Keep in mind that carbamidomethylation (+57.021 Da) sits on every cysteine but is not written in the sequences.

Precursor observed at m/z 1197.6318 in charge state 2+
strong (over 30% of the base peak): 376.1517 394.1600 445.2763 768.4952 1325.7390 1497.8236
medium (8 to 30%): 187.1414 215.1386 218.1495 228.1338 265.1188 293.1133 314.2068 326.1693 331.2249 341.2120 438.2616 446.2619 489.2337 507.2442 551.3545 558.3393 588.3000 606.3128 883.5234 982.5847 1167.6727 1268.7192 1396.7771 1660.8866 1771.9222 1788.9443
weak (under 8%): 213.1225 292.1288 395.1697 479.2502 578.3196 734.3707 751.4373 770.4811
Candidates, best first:
#1 YETLVQYTAGTGQVDPLINIAK	99%
Modified residues: none
Elemental formula: C108H172N26O35
Intensity explained: 88%
Backbone bonds with an ion: 15 of 21
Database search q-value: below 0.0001
Stretches of unproven order: Y1-E2, G12-Q13, P16-I18, N19-I20, A21-K22
Fragment matches: TL internal 215.14 | y2 218.15 | VQ internal 228.13 | a2 265.12 | QY internal 292.13 | b2 293.11 | y3-17 314.21 | DPL internal 326.17 | b3-18 376.15 | b3 394.16 | y4 445.28 | a4 479.25 | b4-18 489.23 | b4 507.24 | PLINI internal 551.35 | a5 578.32 | b5-18 588.30 | b5 606.31 | b6 734.37 | y7 768.50 | y8 883.52 | y9 982.58 | y11 1167.67 | y12 1268.72 | y13 1325.74 | y14 1396.78 | y15 1497.82 | y16 1660.89 | y17-17 1771.92 | y17 1788.94

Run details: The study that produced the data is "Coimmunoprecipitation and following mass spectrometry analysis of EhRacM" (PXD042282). Sample species: Entamoeba histolytica HM-1:IMSS. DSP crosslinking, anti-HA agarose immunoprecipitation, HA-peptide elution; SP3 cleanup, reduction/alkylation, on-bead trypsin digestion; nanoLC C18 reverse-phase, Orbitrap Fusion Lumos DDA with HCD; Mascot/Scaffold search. Sample conditions: strain: HM-1:IMSS; material: trophozoites; genotype: empty vector (pEhEx-HA mock); treatment: DSP crosslinking; medium: BIS medium; extract: anti-HA co-immunoprecipitation eluate. Protein cleavage by trypsin. The instrument used was Orbitrap Fusion Lumos.